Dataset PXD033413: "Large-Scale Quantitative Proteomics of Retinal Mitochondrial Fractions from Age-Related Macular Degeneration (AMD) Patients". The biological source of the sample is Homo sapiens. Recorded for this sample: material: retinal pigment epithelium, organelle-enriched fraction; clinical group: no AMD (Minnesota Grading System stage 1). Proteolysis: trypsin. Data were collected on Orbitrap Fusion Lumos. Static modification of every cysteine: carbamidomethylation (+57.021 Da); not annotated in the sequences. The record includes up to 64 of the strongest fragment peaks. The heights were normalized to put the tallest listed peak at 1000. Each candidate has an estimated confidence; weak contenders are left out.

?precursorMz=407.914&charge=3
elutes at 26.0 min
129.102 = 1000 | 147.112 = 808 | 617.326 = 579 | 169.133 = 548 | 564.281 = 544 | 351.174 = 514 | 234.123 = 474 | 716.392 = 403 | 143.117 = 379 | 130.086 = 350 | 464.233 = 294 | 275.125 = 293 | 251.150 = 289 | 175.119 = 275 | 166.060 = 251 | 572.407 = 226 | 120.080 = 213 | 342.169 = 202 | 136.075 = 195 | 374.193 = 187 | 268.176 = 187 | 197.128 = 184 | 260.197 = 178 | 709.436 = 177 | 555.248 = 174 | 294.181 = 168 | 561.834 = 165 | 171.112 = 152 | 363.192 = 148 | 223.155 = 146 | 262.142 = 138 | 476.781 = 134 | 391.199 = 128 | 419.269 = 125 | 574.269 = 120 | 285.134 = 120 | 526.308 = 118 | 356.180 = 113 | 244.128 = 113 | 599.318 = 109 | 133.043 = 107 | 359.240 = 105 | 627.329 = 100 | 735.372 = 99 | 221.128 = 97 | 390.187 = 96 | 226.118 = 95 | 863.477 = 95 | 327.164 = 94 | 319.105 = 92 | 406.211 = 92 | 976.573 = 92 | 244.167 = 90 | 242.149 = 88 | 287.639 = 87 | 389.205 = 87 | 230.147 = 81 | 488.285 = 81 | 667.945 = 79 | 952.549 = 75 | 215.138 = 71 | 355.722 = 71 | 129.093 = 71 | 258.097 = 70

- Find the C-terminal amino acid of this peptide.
  Lysine, written K.

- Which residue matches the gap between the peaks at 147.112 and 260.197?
  The two peaks differ by 113.085; this matches leucine or isoleucine (L/I), residue mass 113.084.

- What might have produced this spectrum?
  VAVDKHQALLK [very strong]

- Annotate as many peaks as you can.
  y1-H2O (129.10), y1 (147.11), a2 (143.12), y1-NH3 (130.09), y2 (260.20), y6 (709.44), y10++ (561.83), b2 (171.11), y8++ (476.78), y7++ (419.27), y8 (952.55)

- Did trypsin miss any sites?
  missed=1; after K5.

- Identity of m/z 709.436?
  The peak at m/z 709.436 is y6: the last 6 residues (HQALLK), charge 1+.